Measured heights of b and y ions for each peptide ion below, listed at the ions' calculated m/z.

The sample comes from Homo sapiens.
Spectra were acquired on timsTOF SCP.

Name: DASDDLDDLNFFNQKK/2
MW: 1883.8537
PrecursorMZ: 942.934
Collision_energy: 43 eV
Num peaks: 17
275.21 79 y2
389.13 58 b4
403.27 45 y3
504.16 67 b5
517.31 66 y4
617.24 100 b6
664.38 67 y5
732.27 71 b7
811.45 48 y6
847.30 51 b8
925.49 42 y7
960.38 50 b9
1038.57 39 y8
1074.42 47 b10
1153.60 35 y9
1221.49 43 b11
1268.63 25 y10

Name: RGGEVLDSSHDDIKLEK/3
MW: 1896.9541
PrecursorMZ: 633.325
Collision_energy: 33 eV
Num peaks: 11
276.16 80 y2
499.26 68 b5
577.27 62 b11 2+
586.30 81 y10 2+
612.35 47 b6
634.78 100 b12 2+
727.37 42 b7
811.91 41 b15 2+
842.92 90 y15 2+
860.47 46 y7
901.44 66 b9

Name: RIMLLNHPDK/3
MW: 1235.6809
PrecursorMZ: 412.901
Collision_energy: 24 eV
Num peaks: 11
270.19 65 b2
359.19 77 y3
401.23 42 b3
496.25 75 y4
514.32 45 b4
545.79 100 b9 2+
610.29 55 y5
627.40 62 b5
723.38 53 y6
741.44 53 b6
878.50 24 b7

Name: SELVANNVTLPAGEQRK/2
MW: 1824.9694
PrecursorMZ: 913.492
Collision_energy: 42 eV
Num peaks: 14
330.17 33 b3
429.23 36 b4
431.27 67 y3
500.27 100 b5
617.34 37 y5
688.37 47 y6
728.36 44 b7
785.43 37 y7
827.43 55 b8
898.51 25 y8
999.56 52 y9
1041.56 19 b10
1098.63 36 y10
1397.75 42 y13

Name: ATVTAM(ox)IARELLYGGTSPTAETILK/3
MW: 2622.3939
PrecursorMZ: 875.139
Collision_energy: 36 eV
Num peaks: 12
436.76 75 y8 2+
587.32 18 b11 2+
587.82 100 y12 2+
643.86 60 b12 2+
669.35 53 y13 2+
725.89 46 y14 2+
959.54 92 y9
1060.55 47 b10
1090.59 97 y20 2+
1173.63 60 b11
1182.61 19 b23 2+
1286.71 99 b12